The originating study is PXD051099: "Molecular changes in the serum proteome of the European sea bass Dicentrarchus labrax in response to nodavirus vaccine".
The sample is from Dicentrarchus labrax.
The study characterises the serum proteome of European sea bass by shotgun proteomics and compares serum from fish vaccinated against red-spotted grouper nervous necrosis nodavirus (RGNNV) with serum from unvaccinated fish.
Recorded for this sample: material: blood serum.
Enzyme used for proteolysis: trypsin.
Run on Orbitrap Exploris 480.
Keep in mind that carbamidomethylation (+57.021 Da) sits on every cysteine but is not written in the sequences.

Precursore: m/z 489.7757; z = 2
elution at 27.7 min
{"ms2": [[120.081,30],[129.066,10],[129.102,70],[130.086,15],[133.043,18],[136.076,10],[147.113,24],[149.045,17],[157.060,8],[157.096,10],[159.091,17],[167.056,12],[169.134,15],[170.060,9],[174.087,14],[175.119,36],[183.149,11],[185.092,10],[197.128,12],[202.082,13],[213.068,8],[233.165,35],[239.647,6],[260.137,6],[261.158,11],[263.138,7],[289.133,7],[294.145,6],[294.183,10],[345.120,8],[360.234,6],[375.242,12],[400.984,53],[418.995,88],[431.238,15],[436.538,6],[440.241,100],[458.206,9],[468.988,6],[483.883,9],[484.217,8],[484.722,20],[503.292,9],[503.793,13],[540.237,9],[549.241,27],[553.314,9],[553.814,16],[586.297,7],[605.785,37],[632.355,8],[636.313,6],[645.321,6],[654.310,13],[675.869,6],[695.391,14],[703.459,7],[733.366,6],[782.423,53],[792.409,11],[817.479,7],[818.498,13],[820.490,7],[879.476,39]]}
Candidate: VPSCLKFK 99%
PTMs: only the fixed ones
Chemical formula: C45H75N11O11S
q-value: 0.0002
Residues whose order the peaks leave open: C4-K6
Fragment assignments: 440.241 is y7++; 129.102 is y1-H2O; 782.423 is y6; 879.476 is y7; 120.081 is F immonium; 147.113 is y1; 133.043 is C(cam) immonium; 169.134 is a2; 130.086 is y1-NH3; 431.238 is y7-H2O++; 695.391 is y5; 197.128 is b2; 294.183 is y2; 458.206 is PSCL internal; 345.120 is PSC internal; 733.366 is PSCLKF internal